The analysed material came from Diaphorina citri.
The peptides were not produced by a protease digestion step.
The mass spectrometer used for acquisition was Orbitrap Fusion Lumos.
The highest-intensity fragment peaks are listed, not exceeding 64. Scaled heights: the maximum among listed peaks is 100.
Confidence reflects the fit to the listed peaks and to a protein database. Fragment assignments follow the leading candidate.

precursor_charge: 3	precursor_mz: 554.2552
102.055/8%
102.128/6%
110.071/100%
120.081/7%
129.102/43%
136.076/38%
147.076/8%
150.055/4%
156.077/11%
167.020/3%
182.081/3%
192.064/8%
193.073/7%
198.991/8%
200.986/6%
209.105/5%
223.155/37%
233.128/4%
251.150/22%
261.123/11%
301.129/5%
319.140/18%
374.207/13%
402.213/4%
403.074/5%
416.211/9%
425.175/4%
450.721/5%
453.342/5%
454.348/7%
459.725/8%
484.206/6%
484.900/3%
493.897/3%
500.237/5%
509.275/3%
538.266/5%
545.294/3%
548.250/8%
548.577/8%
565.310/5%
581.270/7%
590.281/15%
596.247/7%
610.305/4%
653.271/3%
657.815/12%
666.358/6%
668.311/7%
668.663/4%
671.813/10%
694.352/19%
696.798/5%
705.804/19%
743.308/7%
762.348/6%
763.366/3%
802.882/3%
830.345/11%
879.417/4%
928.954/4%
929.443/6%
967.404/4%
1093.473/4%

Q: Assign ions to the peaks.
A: 182.081 -> y1 +Y, 319.140 -> y2 +H, 596.247 -> y5 +GGY, 743.308 -> y6 +F, 830.345 -> y7 +S, 967.404 -> y8 +H, 484.206 -> y8²⁺, 705.804 -> y13²⁺, 762.348 -> y14²⁺ +I, 251.150 -> b2 +HI, 565.310 -> b6, 694.352 -> b7 +E, 416.211 -> b8²⁺ +H, 459.725 -> b9²⁺ +S, 590.281 -> b12²⁺ +FGG, 671.813 -> b13²⁺ +Y, 301.129 -> y2-H2O, 696.798 -> y13-H2O²⁺, 450.721 -> b9-H2O²⁺, 581.270 -> b12-H2O²⁺, 223.155 -> a2, 666.358 -> a7, 548.250 -> parent-H2O³⁺, 548.577 -> parent-NH3³⁺, 102.055 -> imm E, 110.071 -> imm H, 120.081 -> imm F, 136.076 -> imm Y

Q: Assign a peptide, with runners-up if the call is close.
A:
1. HIGSGLEHSFGGYHY - 99%